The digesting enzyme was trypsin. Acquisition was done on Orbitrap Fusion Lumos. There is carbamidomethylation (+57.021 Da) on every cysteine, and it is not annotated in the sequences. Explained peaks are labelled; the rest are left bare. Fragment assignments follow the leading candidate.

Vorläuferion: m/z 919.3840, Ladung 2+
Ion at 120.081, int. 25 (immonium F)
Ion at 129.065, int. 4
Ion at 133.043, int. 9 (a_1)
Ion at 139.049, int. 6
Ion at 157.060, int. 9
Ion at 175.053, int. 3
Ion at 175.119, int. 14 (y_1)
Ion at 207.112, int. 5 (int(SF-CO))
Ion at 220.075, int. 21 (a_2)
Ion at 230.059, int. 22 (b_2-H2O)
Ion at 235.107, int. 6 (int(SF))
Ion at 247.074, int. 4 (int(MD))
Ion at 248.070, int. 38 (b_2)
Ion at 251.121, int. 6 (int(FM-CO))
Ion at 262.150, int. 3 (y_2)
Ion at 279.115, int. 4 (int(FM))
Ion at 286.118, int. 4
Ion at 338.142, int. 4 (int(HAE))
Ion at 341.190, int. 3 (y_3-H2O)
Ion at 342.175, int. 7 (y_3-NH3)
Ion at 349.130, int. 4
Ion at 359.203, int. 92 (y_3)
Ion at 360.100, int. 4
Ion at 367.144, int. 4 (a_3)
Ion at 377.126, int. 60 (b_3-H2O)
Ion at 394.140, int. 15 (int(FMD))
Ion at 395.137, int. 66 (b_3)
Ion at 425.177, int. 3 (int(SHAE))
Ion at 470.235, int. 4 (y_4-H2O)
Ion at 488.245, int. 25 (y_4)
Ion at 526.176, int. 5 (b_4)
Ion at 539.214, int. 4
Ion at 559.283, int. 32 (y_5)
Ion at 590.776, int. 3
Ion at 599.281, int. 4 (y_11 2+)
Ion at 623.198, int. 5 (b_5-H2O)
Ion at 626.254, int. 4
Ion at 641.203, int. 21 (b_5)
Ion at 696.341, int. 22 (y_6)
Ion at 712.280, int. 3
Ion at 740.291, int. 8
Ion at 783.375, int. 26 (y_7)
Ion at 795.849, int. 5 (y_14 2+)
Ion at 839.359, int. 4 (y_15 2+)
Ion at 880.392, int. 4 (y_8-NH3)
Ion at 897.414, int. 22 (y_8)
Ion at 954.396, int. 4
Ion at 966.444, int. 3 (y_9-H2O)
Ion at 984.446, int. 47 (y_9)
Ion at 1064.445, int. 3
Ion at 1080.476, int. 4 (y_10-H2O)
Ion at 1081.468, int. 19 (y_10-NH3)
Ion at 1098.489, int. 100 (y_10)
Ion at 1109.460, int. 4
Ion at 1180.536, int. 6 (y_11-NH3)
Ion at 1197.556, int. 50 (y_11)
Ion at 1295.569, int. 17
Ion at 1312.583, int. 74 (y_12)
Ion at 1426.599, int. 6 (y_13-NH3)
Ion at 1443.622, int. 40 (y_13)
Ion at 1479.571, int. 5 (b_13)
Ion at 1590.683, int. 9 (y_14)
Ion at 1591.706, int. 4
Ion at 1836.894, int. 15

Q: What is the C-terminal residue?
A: That is arginine (R).

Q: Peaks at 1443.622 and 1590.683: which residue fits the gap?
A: Measured gap 147.061 versus residue mass 147.068: a match to phenylalanine (F).

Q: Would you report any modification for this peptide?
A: No, none to report.

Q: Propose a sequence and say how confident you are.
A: CSFMDVNSNSHAEPSR, probability 0.99

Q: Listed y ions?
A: y1, y2, y3, y4, y5, y6, y7, y8, y9, y10, y11, y12, y13, y14 and y15.

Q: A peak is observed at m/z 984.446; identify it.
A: What appears at m/z 984.446 is y_9, namely the last 9 residues (SNSHAEPSR), charge 1+.

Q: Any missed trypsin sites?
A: Zero.